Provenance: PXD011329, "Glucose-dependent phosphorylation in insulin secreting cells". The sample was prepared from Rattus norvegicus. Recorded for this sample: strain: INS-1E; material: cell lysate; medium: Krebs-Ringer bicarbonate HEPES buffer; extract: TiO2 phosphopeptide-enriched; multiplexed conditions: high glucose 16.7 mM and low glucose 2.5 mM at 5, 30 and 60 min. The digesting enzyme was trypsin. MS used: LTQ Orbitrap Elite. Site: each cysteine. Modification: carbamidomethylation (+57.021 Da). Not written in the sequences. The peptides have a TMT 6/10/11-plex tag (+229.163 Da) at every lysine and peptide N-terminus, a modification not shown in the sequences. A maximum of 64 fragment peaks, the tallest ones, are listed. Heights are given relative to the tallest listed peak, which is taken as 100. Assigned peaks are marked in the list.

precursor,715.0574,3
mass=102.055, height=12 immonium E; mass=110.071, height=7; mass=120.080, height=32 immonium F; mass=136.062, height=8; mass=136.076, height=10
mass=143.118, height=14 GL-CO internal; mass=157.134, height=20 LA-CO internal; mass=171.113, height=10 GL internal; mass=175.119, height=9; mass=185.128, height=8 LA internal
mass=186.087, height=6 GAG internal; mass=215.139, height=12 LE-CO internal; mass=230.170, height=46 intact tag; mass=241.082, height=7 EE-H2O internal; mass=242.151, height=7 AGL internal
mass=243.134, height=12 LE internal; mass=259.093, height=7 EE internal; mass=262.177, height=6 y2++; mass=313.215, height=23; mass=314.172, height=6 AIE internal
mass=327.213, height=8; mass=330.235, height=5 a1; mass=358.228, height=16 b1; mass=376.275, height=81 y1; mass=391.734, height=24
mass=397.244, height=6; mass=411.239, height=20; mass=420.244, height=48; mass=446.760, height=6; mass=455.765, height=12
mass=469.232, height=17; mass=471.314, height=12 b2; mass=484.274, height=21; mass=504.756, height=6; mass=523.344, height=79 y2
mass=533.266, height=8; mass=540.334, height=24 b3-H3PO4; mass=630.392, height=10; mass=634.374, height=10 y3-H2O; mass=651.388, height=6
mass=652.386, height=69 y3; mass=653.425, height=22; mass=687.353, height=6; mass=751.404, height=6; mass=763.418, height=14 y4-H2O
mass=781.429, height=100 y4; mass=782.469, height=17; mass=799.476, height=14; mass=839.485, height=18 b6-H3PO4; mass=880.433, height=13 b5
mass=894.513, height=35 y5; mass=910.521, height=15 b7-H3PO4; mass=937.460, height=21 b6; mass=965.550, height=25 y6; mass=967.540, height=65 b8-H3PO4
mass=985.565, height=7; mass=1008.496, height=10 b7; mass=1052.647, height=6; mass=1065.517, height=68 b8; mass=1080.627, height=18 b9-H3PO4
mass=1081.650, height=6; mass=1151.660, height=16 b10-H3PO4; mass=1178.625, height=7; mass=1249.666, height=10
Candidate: QLS(+79.97)LEGAGLAIEEFK
ID confidence: almost certain, 99%
Calculated monoisotopic mass: 2142.1379 Da
Bonds covered: 12 of 14
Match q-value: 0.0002
Order not fixed by the main ion series: S3-E5